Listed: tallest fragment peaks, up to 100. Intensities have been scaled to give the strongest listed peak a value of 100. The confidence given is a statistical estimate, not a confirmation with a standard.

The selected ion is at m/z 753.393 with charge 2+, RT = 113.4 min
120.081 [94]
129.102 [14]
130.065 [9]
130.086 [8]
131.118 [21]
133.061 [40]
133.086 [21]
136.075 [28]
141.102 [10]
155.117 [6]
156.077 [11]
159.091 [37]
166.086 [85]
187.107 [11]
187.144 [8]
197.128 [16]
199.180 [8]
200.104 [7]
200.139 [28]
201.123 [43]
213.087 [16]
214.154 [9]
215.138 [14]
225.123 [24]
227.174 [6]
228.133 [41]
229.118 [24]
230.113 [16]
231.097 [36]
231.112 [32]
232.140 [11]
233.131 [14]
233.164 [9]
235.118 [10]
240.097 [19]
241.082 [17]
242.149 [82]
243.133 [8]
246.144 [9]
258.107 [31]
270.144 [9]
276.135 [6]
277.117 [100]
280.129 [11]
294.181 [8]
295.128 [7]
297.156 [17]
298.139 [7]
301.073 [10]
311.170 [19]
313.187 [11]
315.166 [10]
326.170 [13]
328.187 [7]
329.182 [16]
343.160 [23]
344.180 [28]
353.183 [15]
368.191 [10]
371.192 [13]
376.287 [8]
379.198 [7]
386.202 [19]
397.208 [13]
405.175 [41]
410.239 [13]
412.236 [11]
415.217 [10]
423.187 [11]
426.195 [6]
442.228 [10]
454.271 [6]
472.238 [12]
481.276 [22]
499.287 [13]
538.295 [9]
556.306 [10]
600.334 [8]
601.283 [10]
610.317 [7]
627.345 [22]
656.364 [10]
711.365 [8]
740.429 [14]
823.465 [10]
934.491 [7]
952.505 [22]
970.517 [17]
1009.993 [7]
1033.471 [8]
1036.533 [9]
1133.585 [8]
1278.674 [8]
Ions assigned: 166.086 [y1 +F] | 295.128 [y2 +E] | 423.187 [y3 +Q] | 242.149 [b2 +LQ] | 329.182 [b3 +S] | 556.306 [b5 +VQ] | 627.345 [b6 +A] | 740.429 [b7 +L] | 970.517 [b9 +TE] | 277.117 [y2-H2O] | 405.175 [y3-H2O] | 225.123 [b2-NH3] | 311.170 [b3-H2O] | 410.239 [b4-H2O] | 538.295 [b5-H2O] | 610.317 [b6-NH3] | 823.465 [b8-H2O] | 952.505 [b9-H2O] | 214.154 [a2] | 297.156 [QSV-H2O internal] | 313.187 [QAL internal] | 315.166 [QSV internal] | 326.170 [LTE-H2O internal] | 344.180 [LTE internal] | 353.183 [EIQ-H2O internal] | 371.192 [EIQ internal] | 386.202 [SVQA internal] | 415.217 [ALTE internal] | 472.238 [TEIQ internal] | 120.081 [F immonium]
ID: LQSVQALTEIQEF (very strong, 99%)
Modifications: none
Molecular formula: C67H108N16O23
Calculated monoisotopic mass: 1504.7773 Da
Intensity explained: 46%
Bonds covered: 9 of 12
Protein: DNA-dependent protein kinase catalytic subunit (PRKDC, P78527)
Residues: 3129-3141
Organism: Homo sapiens
Termini: one end was not made by the enzyme
Order not fixed by the main ion series: L1-Q2, V4-Q5, T8-E9

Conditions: Species of origin: Homo sapiens. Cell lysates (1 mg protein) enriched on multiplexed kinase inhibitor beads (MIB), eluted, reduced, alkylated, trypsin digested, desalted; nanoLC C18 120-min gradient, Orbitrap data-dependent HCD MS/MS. Enzyme: trypsin. Spectra were recorded on Q Exactive HF using HCD fragmentation.